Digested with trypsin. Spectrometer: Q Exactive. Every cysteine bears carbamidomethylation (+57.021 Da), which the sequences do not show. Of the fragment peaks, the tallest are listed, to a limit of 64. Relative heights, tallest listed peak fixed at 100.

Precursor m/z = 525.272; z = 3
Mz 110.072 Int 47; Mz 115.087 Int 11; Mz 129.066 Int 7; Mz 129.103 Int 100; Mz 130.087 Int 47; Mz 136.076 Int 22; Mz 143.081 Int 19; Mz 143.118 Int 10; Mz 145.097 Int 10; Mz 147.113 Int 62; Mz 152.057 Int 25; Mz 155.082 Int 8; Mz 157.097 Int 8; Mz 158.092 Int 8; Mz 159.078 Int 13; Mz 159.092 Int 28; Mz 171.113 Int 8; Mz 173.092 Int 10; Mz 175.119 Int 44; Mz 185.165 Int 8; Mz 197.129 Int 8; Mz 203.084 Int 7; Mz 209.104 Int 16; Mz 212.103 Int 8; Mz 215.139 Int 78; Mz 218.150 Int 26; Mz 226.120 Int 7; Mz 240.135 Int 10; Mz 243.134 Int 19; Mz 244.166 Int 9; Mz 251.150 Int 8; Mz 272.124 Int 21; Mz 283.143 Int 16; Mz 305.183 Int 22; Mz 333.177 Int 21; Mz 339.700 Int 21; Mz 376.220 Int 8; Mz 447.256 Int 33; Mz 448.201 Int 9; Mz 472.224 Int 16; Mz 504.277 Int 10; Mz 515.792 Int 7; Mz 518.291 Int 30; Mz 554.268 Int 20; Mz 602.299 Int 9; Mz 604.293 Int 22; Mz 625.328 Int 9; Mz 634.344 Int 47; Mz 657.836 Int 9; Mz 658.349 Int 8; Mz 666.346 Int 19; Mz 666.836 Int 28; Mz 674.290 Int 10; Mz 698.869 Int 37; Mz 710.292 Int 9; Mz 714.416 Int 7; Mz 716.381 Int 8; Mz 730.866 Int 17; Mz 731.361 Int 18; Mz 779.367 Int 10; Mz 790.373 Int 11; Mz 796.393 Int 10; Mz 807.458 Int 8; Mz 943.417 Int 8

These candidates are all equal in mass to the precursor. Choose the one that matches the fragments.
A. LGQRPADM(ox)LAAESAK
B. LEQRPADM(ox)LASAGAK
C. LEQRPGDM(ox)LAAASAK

C (LEQRPGDM(ox)LAAASAK). How many b and y ions match? 5 for A, 7 for B and 13 for C.

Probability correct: 99%
Peak labels:
129.10: y1-H2O
215.14: a2
147.11: y1
130.09: y1-NH3
634.34: y13-CH4SO(2+)
698.87: y14-CH4SO(2+)
447.26: y5
518.29: y6
218.15: y2
305.18: y3
243.13: b2
666.35: y13(2+)
731.36: y14(2+) iso1
730.87: y14(2+)
472.22: b8(2+)
796.39: b7
779.37: b7-NH3
657.84: y13-NH3(2+)
602.30: y12(2+)
943.42: b8
376.22: y4
714.42: y8-CH4SO